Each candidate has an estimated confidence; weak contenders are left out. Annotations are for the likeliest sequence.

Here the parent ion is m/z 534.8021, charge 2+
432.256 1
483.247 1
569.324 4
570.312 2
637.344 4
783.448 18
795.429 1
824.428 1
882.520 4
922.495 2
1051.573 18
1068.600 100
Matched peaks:
| m/z | ion |
|---|---|
| 432.256 | y3 |
| 569.324 | y4 |
| 637.344 | b4 |
| 783.448 | y5 |
| 882.520 | y6 |
| 922.495 | b6 |
| 1068.600 | p |
Leading candidate: WVK[hydroxyisobutyryl]HWVK
Chance of being right: 90%
Molecular formula: C54H77N13O10 | Precursor mass error: -1.9 ppm | Share of listed intensity explained: 85% | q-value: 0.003 | Species: Mus musculus

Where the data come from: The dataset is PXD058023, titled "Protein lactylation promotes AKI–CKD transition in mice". The sample was taken from Mus musculus. The protease here was trypsin. Spectra from timsTOF Pro. Charge deconvolution was applied to those fragments whose charge was readable.